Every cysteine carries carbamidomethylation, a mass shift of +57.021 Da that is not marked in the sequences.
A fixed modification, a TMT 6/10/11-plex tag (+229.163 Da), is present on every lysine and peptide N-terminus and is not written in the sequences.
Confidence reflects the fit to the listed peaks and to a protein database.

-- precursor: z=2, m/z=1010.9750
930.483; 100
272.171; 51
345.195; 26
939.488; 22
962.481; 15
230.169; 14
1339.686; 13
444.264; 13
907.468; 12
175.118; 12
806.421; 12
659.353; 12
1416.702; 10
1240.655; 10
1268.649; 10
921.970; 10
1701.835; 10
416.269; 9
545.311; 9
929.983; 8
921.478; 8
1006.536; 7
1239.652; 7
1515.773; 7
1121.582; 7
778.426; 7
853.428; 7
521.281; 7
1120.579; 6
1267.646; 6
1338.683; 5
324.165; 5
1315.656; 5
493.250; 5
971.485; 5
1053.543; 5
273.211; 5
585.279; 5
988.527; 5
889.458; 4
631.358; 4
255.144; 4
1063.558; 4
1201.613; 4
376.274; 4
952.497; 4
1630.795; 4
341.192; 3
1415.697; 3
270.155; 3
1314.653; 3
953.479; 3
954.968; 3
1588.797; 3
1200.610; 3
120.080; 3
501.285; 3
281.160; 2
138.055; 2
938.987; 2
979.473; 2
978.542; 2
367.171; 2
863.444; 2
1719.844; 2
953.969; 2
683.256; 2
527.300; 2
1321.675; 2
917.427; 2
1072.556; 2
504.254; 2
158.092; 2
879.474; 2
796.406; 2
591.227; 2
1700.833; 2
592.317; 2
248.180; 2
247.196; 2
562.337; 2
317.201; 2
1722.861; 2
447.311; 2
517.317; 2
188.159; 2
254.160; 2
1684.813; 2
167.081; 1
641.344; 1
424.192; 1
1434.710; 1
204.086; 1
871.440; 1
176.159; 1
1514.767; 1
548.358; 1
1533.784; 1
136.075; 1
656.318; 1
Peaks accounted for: 175.118 [y_1], 272.171 [y_2], 683.256 [y_5], 345.195 [b_1], 444.264 [b_2], 545.311 [b_3], 659.353 [b_4], 806.421 [b_5], 907.468 [b_6], 1006.536 [b_7], 1063.558 [b_8], 1120.579 [b_9], 1267.646 [b_10], 1338.683 [b_11], 158.092 [y_1-NH3], 254.160 [y_2-H2O], 255.144 [y_2-NH3], 341.192 [y_3-H3PO4], 585.279 [y_5-H3PO4], 656.318 [y_6-H3PO4], 917.427 [y_9-H3PO4], 527.300 [b_3-H2O], 641.344 [b_4-H2O], 889.458 [b_6-H2O], 988.527 [b_7-H2O], 317.201 [a_1], 416.269 [a_2], 517.317 [a_3], 631.358 [a_4], 778.426 [a_5], 879.474 [a_6], 978.542 [a_7], 1239.652 [a_10], 120.080 [Imm-F], 230.169 [tag ion], 1121.582 [b_9 iso1], 1240.655 [a_10 iso1]
Leading candidate: DVTNFTVGGFAPM[Oxidation]S[Phospho]PR
Assignment confidence: 99%
PTMs: oxidation on M13 and phosphorylation on S14 | Molecular formula: C83[13C]4H135N21[15N]O29PS | Calculated monoisotopic mass: 2019.9328 Da | Bonds covered: 13 of 15 | From protein: Transcription elongation factor SPT5 (SUPT5H, O00267) | Location: 653-668 | Precursor neutral mass: 2019.935 Da | Order not fixed by the main ion series: P12-S14

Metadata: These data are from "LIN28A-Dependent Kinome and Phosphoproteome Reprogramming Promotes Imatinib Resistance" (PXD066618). Organism(s): Homo sapiens. Recorded for this sample: material: cells; medium: IMDM with GlutaMAX and 10% fetal bovine serum; extract: pSer/pThr phosphopeptides (Ti4+-IMAC). Peptides were generated by digestion with trypsin. The fragmentation method was HCD, and the measurements were made on Q Exactive Plus.